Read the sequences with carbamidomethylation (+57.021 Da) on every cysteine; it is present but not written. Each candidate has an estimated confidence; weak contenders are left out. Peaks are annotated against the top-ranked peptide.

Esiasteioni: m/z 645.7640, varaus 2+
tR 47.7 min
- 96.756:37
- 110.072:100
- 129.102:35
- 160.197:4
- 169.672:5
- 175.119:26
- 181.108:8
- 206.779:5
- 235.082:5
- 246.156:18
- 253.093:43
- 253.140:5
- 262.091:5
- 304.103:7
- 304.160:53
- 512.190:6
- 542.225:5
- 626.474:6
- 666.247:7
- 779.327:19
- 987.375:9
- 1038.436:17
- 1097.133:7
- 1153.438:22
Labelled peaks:
| m/z | ion |
|---|---|
| 175.119 | y1 |
| 304.160 | y2 |
| 666.247 | y5 |
| 779.327 | y6 |
| 1038.436 | y8 |
| 253.093 | b2 |
| 512.190 | b4 |
| 987.375 | b8 |
| 235.082 | b2-H2O |
| 110.072 | imm. H |
Candidates:
1. HDCVISCDER 99%
Formula: C49H79N17O20S2
Precursor error: +0.4 ppm
Explained intensity: 62%
Protein: RNA polymerase II subunit A C-terminal domain phosphatase SSU72 (TRIADDRAFT_26378, B3S0A9)
Residues: 103-112
Residues whose order the peaks leave open: H1-D2, C3-V4, S6-D8

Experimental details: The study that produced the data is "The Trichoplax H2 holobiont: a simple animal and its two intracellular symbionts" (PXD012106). Sampled organism(s): Trichoplax sp. H2. Sample conditions: material: whole animals. The peptides result from digestion with trypsin. Tandem mass spectra were obtained on Q Exactive by means of HCD fragmentation.